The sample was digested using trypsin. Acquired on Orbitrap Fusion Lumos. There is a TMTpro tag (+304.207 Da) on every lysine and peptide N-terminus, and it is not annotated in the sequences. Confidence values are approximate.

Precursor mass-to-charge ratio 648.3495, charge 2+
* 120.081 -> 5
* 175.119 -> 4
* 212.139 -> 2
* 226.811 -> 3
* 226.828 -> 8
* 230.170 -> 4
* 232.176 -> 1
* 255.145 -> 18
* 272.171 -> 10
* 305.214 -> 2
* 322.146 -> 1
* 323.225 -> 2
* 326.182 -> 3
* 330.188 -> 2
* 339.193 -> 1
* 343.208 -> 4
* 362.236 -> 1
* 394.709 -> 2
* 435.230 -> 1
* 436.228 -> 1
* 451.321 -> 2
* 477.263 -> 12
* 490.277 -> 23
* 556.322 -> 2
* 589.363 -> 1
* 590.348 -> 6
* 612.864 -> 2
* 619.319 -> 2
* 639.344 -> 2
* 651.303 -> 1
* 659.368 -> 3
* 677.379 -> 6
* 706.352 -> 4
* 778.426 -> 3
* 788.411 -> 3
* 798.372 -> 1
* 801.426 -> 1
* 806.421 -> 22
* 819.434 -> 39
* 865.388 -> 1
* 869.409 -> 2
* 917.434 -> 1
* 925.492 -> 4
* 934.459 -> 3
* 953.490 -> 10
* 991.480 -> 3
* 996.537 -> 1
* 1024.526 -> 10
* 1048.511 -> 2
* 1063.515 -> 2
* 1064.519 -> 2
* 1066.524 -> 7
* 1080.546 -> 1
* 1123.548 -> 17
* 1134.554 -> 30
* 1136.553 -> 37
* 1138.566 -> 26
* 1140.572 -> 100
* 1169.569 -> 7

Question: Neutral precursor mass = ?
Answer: 1294.684 Da, found by subtracting 1.00728 from the m/z and multiplying the difference by 2.

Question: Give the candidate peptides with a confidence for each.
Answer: GDISEFAPR, 99%

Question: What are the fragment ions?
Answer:
819.434,y7
490.277,y4
806.421,b5
255.145,y2-NH3
477.263,b2
1024.526,b7
953.490,b6
272.171,y2
677.379,b4
590.348,b3
120.081,imm(F)
706.352,y6
343.208,y3
175.119,y1
925.492,a6
326.182,y3-NH3
788.411,b5-H2O
659.368,b4-H2O
778.426,a5
934.459,y8
619.319,y5
305.214,intact tag
639.344,p-H2O++
996.537,a7
362.236,b1
801.426,y7-H2O
917.434,y8-NH3